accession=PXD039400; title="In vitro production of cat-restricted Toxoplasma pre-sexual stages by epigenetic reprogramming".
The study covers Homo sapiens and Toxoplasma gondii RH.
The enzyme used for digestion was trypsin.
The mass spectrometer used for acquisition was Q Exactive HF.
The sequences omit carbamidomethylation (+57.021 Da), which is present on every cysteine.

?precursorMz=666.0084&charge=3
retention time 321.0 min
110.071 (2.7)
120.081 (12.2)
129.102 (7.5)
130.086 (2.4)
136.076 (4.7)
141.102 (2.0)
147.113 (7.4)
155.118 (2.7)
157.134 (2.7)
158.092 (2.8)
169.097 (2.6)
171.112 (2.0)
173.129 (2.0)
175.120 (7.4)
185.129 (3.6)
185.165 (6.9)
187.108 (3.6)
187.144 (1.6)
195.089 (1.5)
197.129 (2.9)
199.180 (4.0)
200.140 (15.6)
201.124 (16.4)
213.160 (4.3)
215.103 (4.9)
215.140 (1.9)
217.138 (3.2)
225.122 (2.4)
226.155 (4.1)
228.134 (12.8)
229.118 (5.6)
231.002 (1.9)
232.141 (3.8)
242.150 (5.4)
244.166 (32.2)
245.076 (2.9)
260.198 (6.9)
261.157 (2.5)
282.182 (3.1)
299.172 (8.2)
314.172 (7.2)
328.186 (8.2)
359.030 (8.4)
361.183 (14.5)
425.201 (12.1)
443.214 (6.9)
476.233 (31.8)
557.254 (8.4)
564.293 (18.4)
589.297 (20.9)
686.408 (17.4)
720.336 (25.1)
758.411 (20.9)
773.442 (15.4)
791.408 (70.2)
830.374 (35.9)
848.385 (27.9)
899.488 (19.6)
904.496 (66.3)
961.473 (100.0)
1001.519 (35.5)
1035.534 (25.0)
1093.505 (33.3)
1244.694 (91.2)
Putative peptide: GHQQILNIMLQMLDEGR (99%)
Formula: C84H142N26O26S2; Monoisotopic mass: 1995.0030 Da; Precursor mass error: +0.2 ppm; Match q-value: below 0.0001; Measured neutral mass: 1995.003 Da; Order not fixed by the main ion series: G1-H2, Q3-I5, L6-N7, L13-D14
Ions assigned:
  110.071 imm H
  158.092 y1-17
  175.120 y1
  195.089 b2
  200.140 int(LN-28)
  201.124 int(LD-28)
  228.134 int(LN)
  229.118 int(LD)
  232.141 y2
  242.150 int(QI)
  245.076 int(DE)
  361.183 y3
  564.293 b5
  589.297 y5
  720.336 y6
  791.408 b7
  830.374 y7-18
  848.385 y7
  904.496 b8
  961.473 y8
  1035.534 b9